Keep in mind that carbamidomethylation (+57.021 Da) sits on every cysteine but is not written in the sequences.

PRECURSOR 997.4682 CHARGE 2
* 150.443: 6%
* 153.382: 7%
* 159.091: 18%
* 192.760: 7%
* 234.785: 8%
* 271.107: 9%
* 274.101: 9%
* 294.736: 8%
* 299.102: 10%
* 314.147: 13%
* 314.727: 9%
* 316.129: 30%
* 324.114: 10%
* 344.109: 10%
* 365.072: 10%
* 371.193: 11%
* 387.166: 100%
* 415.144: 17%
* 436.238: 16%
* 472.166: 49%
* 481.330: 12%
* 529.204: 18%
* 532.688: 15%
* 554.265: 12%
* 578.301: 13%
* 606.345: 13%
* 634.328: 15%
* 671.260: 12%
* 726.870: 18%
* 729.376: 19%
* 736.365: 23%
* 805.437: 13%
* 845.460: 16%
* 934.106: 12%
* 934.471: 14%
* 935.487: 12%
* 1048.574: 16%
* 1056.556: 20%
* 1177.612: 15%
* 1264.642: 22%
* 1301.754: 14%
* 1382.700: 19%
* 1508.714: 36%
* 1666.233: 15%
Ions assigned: nothing assigned
Leading candidate: no peptide assigned
Observed mass: 1992.922 Da

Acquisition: The sample is from Mus musculus. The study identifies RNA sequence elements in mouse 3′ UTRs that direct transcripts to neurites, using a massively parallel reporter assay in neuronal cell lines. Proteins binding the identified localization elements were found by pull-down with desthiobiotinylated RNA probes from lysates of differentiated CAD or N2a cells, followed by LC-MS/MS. Recorded for this sample: material: RNA pull-down eluate from differentiated neuronal cell lysate; extract: desthiobiotinylated RNA affinity purification. Peptides were produced with trypsin as the protease. Instrument = Q Exactive HF. Charge deconvolution was applied to those fragments whose charge was readable.